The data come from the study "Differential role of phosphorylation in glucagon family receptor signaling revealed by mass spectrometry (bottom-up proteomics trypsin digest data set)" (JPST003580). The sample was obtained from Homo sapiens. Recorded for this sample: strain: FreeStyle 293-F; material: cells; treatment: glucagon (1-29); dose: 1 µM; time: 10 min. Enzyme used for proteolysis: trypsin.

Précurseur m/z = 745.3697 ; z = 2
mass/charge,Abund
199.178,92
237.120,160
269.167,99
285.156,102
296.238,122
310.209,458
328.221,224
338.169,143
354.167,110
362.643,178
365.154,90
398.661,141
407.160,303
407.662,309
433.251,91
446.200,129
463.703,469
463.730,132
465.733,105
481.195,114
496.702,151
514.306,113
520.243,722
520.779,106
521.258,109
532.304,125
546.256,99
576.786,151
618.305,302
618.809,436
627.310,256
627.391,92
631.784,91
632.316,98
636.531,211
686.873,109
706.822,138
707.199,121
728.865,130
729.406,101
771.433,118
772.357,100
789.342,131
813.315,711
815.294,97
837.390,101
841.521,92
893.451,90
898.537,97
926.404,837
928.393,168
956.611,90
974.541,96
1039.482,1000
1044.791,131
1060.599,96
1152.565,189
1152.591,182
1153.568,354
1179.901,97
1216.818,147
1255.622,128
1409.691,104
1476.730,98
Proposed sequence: HEDVC[Carbamidomethyl]TALLITAF
Assignment confidence: almost certain
Elemental formula: C66H104N16O21S; Explained intensity: 53%; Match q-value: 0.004; Protein match: Exportin-5 (XPO5, Q9HAV4); Protein's organism: Homo sapiens; Measured neutral mass: 1488.725 Da
Explained peaks:
y2: 237.120
y3: 338.169
b7: 813.315
b7 2+: 407.160
b8: 926.404
b8 2+: 463.703
b9: 1039.482
b9 2+: 520.243
b10: 1152.565
b10 2+: 576.786
b11 2+: 627.310
b11-H2O 2+: 618.305
LIT-H2O internal: 310.209
LIT internal: 328.221
b7 2+ isotope: 407.662
b11-H2O 2+ isotope: 618.809